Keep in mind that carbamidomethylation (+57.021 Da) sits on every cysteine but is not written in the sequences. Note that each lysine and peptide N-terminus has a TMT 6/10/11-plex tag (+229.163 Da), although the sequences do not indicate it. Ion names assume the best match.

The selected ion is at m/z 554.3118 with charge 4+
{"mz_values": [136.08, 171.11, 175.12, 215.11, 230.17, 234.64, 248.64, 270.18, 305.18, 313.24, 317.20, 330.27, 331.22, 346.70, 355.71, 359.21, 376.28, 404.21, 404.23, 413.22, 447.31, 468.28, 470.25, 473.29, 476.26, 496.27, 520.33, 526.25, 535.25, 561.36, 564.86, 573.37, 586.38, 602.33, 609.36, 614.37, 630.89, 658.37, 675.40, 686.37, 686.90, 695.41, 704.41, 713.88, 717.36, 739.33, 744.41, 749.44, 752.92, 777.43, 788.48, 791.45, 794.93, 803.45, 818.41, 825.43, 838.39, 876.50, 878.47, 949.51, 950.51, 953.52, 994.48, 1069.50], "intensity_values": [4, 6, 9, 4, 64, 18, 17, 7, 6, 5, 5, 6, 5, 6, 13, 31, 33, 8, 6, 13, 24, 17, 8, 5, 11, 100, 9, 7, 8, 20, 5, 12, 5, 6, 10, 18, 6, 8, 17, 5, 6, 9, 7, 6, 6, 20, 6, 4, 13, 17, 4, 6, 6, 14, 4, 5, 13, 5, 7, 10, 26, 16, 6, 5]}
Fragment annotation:
y1 +K	376.28
y2 +A	447.31
y3 +N	561.36
y4 +N	675.40
y5 +L	788.48
y6^2 +K	573.37
y7^2 +D	630.89
y8^2 +E	695.41
y9^2 +D	752.92
y10^2 +T	803.45
b1 +E	359.21
b2 +H	496.27
b2^2	248.64
b3 +L	609.36
b3^2	305.18
b4^2 +T	355.71
b5 +D	825.43
b5^2	413.22
b7 +ED	1069.50
b7^2	535.25
b8^2 +K	713.88
b8^3	476.26
y4-17	658.37
y6-17^2	564.86
y8-17^2	686.90
y9-17^2	744.41
y10-17^2	794.93
b4-18^2	346.70
b5-18^2	404.21
b7-18^2	526.25
a1	331.22
a2	468.28
int(DK)	473.29
int(DKL)	586.38
int(EDK)	602.33
int(DEDK)	717.36
whole tag	230.17
Assignment: EHLTDEDKLNNAK 99%
Mods: only the fixed ones; Error: -3.6 ppm; Explained intensity: 68%; Bonds covered: 12 of 12; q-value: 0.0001; Protein match: Plastin-1 (Pls1, Q3V0K9); Organism: Mus musculus; Observed mass: 2213.218 Da; Stretches of unproven order: none

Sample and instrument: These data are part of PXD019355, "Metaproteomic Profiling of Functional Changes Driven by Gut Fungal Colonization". Origin (species): Mus musculus. Sample conditions: material: jejunal tissue. The digestion used trypsin. For these measurements the instrument was Orbitrap Fusion Lumos and fragmentation was done by HCD.